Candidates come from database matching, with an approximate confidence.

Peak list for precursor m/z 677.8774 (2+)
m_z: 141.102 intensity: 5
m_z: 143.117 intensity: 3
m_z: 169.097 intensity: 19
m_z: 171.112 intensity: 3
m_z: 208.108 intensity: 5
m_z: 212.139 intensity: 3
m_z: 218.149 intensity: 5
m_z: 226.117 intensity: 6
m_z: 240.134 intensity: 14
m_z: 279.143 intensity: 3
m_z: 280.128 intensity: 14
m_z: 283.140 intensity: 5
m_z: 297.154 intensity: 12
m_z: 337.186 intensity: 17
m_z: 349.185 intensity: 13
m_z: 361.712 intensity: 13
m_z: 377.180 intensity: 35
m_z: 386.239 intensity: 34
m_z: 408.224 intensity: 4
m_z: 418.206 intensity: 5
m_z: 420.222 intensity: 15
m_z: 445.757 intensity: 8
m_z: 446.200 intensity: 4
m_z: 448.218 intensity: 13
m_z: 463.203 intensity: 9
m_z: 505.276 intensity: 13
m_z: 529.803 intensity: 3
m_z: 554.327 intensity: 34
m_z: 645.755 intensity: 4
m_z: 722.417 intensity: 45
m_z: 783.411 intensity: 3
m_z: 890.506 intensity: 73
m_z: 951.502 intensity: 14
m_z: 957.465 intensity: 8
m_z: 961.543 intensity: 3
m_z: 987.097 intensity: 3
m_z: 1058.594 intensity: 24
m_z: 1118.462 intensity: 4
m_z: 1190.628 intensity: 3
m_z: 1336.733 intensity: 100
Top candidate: QPAPAPAPAPAPAAK
P(correct): 0.99
Alternative assignments: none
Mods: none; Precursor error: -0.2 ppm; Bond coverage: 8 of 14; Neutral mass: 1353.740 Da; Stretches of unproven order: Q1-P2, P6-A7, P8-A9, P10-A11, P12-A13, A14-K15
Annotated peaks: 141.102 -> PA-CO internal, 169.097 -> PA internal, 208.108 -> b2-H2O, 218.149 -> y2, 226.117 -> b2, 240.134 -> APA internal, 279.143 -> b3-H2O, 280.128 -> b3-NH3, 297.154 -> b3, 337.186 -> PAPA internal, 361.712 -> y8(2+), 377.180 -> b4-NH3, 386.239 -> y4, 408.224 -> PAPAA internal, 445.757 -> y10(2+), 448.218 -> b5-NH3, 505.276 -> PAPAPA internal, 529.803 -> y12(2+), 554.327 -> y6, 722.417 -> y8, 783.411 -> b9-H2O, 890.506 -> y10, 951.502 -> b11-H2O, 961.543 -> y11, 1058.594 -> y12, 1190.628 -> b14-H2O

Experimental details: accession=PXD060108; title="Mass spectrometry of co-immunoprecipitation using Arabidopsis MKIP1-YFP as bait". Organism(s): Arabidopsis thaliana. Recorded for this sample: strain: Col-0; extract: anti-YFP co-immunoprecipitate. Digestion of the proteins employed trypsin. The experiment used Q Exactive as its mass spectrometer. Peaks come from MaxQuant's processed lists, in which most multiply charged fragments are given as 1+.